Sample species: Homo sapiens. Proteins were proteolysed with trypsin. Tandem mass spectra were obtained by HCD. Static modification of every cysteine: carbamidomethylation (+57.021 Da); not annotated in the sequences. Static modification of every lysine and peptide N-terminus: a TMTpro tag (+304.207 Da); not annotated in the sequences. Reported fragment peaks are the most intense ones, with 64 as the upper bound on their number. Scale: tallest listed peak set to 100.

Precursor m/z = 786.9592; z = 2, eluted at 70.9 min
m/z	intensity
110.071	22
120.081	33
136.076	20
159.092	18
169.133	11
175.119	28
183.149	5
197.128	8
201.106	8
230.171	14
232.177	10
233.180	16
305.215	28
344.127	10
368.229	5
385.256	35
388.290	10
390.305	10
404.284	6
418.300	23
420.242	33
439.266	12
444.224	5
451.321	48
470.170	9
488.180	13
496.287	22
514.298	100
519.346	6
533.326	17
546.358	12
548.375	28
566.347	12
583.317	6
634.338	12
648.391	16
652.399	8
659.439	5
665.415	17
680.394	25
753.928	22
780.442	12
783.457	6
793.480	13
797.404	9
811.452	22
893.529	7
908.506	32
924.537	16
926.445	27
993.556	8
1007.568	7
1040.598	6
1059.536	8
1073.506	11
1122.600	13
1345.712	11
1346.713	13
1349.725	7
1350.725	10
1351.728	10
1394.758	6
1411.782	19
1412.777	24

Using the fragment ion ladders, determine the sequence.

Since the precursor at m/z 786.9592 has charge 2+, its neutral mass is 1571.904 Da.

y ions in order from the C-terminus, measured from water plus a proton (19.018):
y1 451.321: +432.303 = K(+304.21)
y2 566.347: +115.026 = D
y3 665.415: +99.068 = V
y4 780.442: +115.027 = D
y5 893.529: +113.087 = L/I
y6 1040.598: +147.069 = F
Going from the last y ion to the whole peptide (MH+): 532.31 = a gap, perhaps D + L/I, or E + V, or M + P, after taking off the terminal +304.21

b ions in order from the N-terminus, measured from a proton (1.007):
b1 420.242: +419.235 = D with the terminal +304.21
b2 533.326: +113.084 = L/I
b3 680.394: +147.068 = F
b4 793.480: +113.086 = L/I
b5 908.506: +115.026 = D
b6 1007.568: +99.062 = V
b7 1122.600: +115.032 = D
Interval from the last b ion to the full peptide (MH+ less H2O): 432.30 = K(+304.21)

DLFLDVDK, calculated mass 1571.906 Da, is the peptide that was matched. The steps do not tell L from I, so the letters chosen there are not shown by the ladders.

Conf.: 0.99
Annotation: immonium F at 120.081; whole tag at 305.215; b1 at 420.242; y1 at 451.321; b2 at 533.326; y2 at 566.347; y3-17 at 648.391; a3 at 652.399; y3 at 665.415; b3 at 680.394; y4 at 780.442; b4 at 793.480; y5 at 893.529; b5 at 908.506; b6 at 1007.568; y6 at 1040.598; b7 at 1122.600
Looks chimeric with: AEEYEFLTPVEEAPK, charge 3, m/z 787.42; its peaks: y2 at 548.375; b3 at 634.338; b4 at 797.404; b5 at 926.445; b6 at 1073.506